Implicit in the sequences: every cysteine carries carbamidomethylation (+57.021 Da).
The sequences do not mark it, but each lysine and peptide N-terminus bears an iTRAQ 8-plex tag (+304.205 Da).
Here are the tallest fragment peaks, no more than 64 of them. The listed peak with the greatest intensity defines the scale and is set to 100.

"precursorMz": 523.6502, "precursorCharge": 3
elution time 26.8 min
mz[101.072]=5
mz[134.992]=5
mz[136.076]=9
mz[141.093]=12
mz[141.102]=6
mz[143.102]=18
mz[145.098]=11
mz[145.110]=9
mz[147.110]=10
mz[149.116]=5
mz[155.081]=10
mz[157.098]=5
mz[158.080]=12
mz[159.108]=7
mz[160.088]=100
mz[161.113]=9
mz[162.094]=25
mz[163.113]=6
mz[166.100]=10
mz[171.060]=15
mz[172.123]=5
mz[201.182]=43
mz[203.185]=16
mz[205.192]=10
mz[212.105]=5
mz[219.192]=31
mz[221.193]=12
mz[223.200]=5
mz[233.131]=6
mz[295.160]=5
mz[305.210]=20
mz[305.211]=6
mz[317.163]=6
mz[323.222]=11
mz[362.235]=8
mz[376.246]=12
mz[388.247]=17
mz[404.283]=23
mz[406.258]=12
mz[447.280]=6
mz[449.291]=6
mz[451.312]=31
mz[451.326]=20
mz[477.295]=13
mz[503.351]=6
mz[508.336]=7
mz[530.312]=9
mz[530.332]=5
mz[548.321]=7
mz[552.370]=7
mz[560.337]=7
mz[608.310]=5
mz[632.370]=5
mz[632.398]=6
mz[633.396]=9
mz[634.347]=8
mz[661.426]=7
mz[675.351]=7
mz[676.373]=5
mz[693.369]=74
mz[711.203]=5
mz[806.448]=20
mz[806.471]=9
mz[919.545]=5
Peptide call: TATDLLQAK
P(correct): 0.99
Runners-up: nothing close
Mods: only the fixed ones; Molecular formula: C55[13C]14H121N17[15N]2O21; Calculated mass: 1567.9395 Da; Matched intensity: 22%; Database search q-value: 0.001; Protein: A-kinase anchor protein 9 (Akap9, Q70FJ1); Location: 245-253; Species: Mus musculus; Residues whose order the peaks leave open: T3-D4, Q7-A8
Labelled peaks:
mz[101.072]=5 ?
mz[134.992]=5 ?
mz[136.076]=9 ?
mz[141.093]=12 ?
mz[141.102]=6 ?
mz[143.102]=18 ?
mz[145.098]=11 ?
mz[145.110]=9 ?
mz[147.110]=10 ?
mz[149.116]=5 ?
mz[155.081]=10 ?
mz[157.098]=5 ?
mz[158.080]=12 ?
mz[159.108]=7 ?
mz[160.088]=100 ?
mz[161.113]=9 ?
mz[162.094]=25 ?
mz[163.113]=6 ?
mz[166.100]=10 ?
mz[171.060]=15 ?
mz[172.123]=5 ?
mz[201.182]=43 ?
mz[203.185]=16 ?
mz[205.192]=10 ?
mz[212.105]=5 ?
mz[219.192]=31 ?
mz[221.193]=12 ?
mz[223.200]=5 ?
mz[233.131]=6 ?
mz[295.160]=5 ?
mz[305.210]=20 ?
mz[305.211]=6 tag ion
mz[317.163]=6 ?
mz[323.222]=11 ?
mz[362.235]=8 ?
mz[376.246]=12 ?
mz[388.247]=17 ?
mz[404.283]=23 ?
mz[406.258]=12 b1
mz[447.280]=6 ?
mz[449.291]=6 ?
mz[451.312]=31 y1
mz[451.326]=20 ?
mz[477.295]=13 b2
mz[503.351]=6 ?
mz[508.336]=7 ?
mz[530.312]=9 ?
mz[530.332]=5 ?
mz[548.321]=7 ?
mz[552.370]=7 ?
mz[560.337]=7 b3-H2O
mz[608.310]=5 ?
mz[632.370]=5 ?
mz[632.398]=6 y3-H2O
mz[633.396]=9 ?
mz[634.347]=8 ?
mz[661.426]=7 ?
mz[675.351]=7 b4-H2O
mz[676.373]=5 ?
mz[693.369]=74 b4
mz[711.203]=5 ?
mz[806.448]=20 b5
mz[806.471]=9 ?
mz[919.545]=5 b6

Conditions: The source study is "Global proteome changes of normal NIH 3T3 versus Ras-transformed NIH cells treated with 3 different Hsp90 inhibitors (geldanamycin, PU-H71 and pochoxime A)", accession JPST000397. The biological material was derived from Mus musculus. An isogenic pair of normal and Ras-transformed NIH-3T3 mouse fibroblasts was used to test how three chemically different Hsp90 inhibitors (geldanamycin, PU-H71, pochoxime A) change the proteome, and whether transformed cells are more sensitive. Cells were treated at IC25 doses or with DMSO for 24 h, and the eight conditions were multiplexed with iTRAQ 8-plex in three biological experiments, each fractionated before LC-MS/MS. Conditions of this sample: material: cultured fibroblast cells; time: 24 h treatment; medium: DMEM with 10% fetal bovine serum; mixed in run: normal NIH-3T3 and Ras-transformed NIH-3T3 cells treated with vehicle (DMSO), geldanamycin, PU-H71 or pochoxime A. The digestion used trypsin. Analysis was carried out on TripleTOF 5600.